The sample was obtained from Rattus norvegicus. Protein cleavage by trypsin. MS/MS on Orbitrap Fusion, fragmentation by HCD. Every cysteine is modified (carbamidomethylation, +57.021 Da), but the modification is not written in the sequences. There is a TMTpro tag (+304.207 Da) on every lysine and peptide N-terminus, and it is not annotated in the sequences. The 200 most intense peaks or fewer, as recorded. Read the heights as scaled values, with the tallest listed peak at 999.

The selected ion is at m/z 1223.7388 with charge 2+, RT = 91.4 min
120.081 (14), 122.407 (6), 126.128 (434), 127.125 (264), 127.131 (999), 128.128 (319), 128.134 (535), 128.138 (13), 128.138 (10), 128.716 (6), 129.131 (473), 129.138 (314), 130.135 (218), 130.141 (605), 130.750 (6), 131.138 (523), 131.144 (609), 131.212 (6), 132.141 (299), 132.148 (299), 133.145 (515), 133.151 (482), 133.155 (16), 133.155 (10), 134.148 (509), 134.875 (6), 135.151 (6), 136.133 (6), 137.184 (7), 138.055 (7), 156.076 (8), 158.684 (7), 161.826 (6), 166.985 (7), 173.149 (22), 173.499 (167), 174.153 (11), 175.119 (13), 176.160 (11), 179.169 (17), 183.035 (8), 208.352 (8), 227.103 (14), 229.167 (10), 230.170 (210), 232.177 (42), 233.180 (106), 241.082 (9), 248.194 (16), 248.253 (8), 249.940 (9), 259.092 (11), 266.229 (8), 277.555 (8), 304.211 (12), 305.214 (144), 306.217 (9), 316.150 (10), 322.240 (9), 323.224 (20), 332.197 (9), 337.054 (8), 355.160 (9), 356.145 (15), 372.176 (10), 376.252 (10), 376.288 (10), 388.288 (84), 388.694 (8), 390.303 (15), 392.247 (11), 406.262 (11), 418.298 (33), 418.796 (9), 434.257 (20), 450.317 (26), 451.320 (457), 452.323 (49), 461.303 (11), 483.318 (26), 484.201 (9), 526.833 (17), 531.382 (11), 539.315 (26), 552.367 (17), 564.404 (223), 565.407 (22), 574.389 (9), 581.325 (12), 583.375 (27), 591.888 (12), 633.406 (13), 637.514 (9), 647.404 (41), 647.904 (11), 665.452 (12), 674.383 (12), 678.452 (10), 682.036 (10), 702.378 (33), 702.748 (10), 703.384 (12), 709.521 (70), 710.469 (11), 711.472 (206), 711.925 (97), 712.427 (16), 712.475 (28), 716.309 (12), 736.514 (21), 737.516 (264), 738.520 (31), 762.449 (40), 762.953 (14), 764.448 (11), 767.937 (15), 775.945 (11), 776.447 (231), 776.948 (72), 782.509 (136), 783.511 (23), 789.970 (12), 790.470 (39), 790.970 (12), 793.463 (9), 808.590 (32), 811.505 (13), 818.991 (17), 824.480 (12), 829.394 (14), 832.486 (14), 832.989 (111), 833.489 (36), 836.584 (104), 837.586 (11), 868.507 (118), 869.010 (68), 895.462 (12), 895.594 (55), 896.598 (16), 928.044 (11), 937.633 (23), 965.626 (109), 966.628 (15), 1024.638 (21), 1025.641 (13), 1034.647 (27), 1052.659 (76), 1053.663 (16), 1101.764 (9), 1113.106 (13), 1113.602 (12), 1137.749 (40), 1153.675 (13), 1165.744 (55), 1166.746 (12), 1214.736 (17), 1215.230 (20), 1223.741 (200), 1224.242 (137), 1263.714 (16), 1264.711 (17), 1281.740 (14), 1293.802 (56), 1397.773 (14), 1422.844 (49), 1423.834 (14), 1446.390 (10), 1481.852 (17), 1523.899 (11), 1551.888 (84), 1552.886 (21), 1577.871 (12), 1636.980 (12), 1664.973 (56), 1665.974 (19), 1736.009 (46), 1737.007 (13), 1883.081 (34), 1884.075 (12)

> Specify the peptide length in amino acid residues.
13 amino acid residues.

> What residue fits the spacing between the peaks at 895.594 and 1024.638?
Gap: 129.044 | Match: glutamate (E) | Residue mass: 129.043

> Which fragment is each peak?
y1 +K: 451.320
y2 +L: 564.404
y3 +F: 711.472
y4 +A: 782.509
y5 +I: 895.594
y6 +E: 1024.638
y7 +E: 1153.675
y8 +Q: 1281.740
y10 +SL: 1481.852
b1 +K: 737.516
b2 +V: 836.584
b3 +E: 965.626
b4 +S: 1052.659
b5 +L: 1165.744
b6 +Q: 1293.802
b6(2+): 647.404
b7 +E: 1422.844
b7(2+): 711.925
b8 +E: 1551.888
b8(2+): 776.447
b9 +I: 1664.973
b9(2+): 832.989
b10 +A: 1736.009
b10(2+): 868.507
b11 +F: 1883.081
y8-NH3: 1264.711
b4-H2O: 1034.647
b8-NH3(2+): 767.937
b9-NH3(2+): 824.480
a1: 709.521
a2: 808.590
a3: 937.633
a5: 1137.749
a8: 1523.899
a9: 1636.980
p-H2O(2+): 1214.736
p(2+): 1223.741
internal-EE-H2O: 241.082
internal-EE: 259.092
internal-VES: 316.150
internal-IAF: 332.197
internal-EEI: 372.176
F immonium: 120.081
cleaved tag: 305.214
reporter ion: 126.128
reporter ion: 127.125
reporter ion: 127.131
reporter ion: 128.128
reporter ion: 128.134
reporter ion: 128.138
reporter ion: 128.138
reporter ion: 129.131
reporter ion: 129.138
reporter ion: 130.135
reporter ion: 130.141
reporter ion: 131.138
reporter ion: 131.144
reporter ion: 132.141
reporter ion: 132.148
reporter ion: 133.145
reporter ion: 133.151
reporter ion: 133.155
reporter ion: 133.155
reporter ion: 134.148
reporter ion: 135.151
cleaved tag M+1: 306.217
y1 M+1: 452.323
y2 M+1: 565.407
b6(2+) M+1: 647.904
b7(2+) M+1: 712.427
y3 M+1: 712.475
b1 M+1: 738.520
b8(2+) M+1: 776.948
y4 M+1: 783.511
b9(2+) M+1: 833.489
b2 M+1: 837.586
b10(2+) M+1: 869.010
y5 M+1: 896.598
b3 M+1: 966.628
y6 M+1: 1025.641
b4 M+1: 1053.663
b5 M+1: 1166.746
p-H2O(2+) M+1: 1215.230
p(2+) M+1: 1224.242
b8 M+1: 1552.886
b9 M+1: 1665.974
b10 M+1: 1737.007
b11 M+1: 1884.075

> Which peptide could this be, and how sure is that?
KVESLQEEIAFLK
Certainty: 99%
Competing matches: -

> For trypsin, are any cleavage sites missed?
The enzyme failed to cut after K1, giving a count of 1.

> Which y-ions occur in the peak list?
y1, y2, y3, y4, y5, y6, y7, y8 and y10.

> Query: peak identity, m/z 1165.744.
m/z 1165.744: b5, the first 5 residues (KVESL), charge 1+.

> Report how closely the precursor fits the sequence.
Calc. m/z 1223.7405, error -1.4 ppm.